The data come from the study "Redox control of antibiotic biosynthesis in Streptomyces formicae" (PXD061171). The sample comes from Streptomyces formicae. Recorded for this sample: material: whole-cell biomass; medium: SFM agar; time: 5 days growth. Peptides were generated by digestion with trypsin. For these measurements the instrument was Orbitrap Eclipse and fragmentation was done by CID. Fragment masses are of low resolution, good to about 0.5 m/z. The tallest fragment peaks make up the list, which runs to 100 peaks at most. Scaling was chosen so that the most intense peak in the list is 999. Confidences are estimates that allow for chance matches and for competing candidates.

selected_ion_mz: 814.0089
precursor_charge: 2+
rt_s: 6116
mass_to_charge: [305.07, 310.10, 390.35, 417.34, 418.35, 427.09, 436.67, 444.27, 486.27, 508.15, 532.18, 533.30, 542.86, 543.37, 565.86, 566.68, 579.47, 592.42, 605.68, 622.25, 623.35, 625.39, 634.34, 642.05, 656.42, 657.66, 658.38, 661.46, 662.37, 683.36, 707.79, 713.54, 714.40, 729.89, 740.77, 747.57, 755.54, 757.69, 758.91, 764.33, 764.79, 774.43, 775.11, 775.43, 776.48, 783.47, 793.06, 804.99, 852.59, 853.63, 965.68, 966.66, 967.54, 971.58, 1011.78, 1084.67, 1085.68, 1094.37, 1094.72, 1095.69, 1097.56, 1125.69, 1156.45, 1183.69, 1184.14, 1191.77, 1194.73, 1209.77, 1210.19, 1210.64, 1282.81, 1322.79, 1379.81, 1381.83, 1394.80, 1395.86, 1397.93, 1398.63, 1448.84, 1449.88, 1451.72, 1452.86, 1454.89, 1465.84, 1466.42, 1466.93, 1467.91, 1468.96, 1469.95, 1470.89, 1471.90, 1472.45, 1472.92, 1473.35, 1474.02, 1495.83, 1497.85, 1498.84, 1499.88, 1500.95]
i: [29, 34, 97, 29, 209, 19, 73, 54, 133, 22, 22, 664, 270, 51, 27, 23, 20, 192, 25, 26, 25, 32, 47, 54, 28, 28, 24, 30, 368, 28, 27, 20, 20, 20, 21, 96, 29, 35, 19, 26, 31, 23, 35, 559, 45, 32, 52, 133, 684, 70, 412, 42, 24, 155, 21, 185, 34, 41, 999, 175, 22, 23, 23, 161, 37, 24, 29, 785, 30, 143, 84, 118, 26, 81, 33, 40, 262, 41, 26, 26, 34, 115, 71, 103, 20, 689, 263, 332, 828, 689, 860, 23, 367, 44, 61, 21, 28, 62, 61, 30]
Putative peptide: (tmtpro)-LDELPVLVVVAR (confident)
PTMs: a TMTpro tag on the N-terminus
Theoretical neutral mass: 1626.0041 Da
Mass error: -0.5 ppm
Explained intensity: 47%
Protein match: Cys-tRNA(Pro) deacylase YbaK (KY5_7030, A0A291QKF2)
Protein positions: 176-187
Labelled peaks:
* 1094.72 = y_10
* 1209.77 = y_11
* 852.59 = y_8
* 533.30 = b_2
* 775.43 = b_4
* 965.68 = y_9
* 662.37 = b_3
* 418.35 = b_1
* 1084.67 = b_7
* 1095.69 = y_10 13C
* 1183.69 = b_8
* 971.58 = b_6
* 804.99 = precursor-H2O^2
* 1452.86 = b_11
* 390.35 = a_1
* 747.57 = a_4
* 1282.81 = b_9
* 1381.83 = b_10
* 853.63 = y_8 13C
* 444.27 = y_4
* 543.37 = y_5
* 634.34 = a_3
* 776.48 = b_4 13C
* 966.66 = y_9 13C
* 1085.68 = b_7 13C
* 755.54 = y_7
* 656.42 = y_6
* 1191.77 = y_11-H2O